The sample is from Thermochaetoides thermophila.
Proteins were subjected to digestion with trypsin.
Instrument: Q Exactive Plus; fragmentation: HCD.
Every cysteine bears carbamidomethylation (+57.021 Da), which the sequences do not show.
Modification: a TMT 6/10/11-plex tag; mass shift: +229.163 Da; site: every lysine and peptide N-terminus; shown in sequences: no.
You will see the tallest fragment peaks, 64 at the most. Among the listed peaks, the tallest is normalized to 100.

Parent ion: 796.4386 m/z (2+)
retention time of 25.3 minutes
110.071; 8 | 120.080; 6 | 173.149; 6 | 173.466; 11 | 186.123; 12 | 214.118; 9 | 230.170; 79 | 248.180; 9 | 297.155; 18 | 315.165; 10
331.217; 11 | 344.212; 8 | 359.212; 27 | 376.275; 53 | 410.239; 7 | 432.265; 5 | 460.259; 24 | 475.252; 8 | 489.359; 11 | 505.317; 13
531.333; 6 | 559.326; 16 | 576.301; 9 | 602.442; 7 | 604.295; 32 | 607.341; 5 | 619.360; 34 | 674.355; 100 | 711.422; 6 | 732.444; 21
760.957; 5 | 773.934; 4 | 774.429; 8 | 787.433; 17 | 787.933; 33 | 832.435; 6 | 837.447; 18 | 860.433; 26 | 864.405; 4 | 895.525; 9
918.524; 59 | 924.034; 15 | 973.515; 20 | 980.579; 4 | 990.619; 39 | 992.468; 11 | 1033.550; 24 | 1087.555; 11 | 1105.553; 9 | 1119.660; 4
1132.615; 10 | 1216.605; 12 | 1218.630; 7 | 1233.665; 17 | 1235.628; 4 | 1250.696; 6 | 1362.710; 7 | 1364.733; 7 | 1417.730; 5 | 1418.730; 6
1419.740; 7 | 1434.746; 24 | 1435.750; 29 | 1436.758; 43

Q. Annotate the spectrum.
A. 376.275 -> y1 +K | 505.317 -> y2 +E | 619.360 -> y3 +N | 732.444 -> y4 +L | 918.524 -> y5 +W | 1033.550 -> y6 +D | 1132.615 -> y7 +V | 1233.665 -> y8 +T | 359.212 -> b1 +E | 460.259 -> b2 +T | 559.326 -> b3 +V | 674.355 -> b4 +D | 860.433 -> b5 +W | 973.515 -> b6 +L | 1087.555 -> b7 +N | 1216.605 -> b8 +E | 331.217 -> a1 | 432.265 -> a2 | 531.333 -> a3 | 832.435 -> a5 | 787.433 -> p-18^2 | 787.933 -> p-17^2 | 230.170 -> cleaved tag

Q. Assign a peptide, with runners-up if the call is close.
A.
1) ETVDWLNEK, 0.99

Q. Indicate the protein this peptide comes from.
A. Meiotically up-regulated protein Msb1/Mug8 domain-containing protein (CTHT_0057410, G0SCJ0, Chaetomium thermophilum), residues 612 to 620.

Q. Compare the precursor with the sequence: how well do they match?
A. Since the calculated m/z is 796.4402, the error works out to -2.1 ppm.

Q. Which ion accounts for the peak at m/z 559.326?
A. m/z 559.326 is due to b3, that is, the first 3 residues (ETV), charge 1+.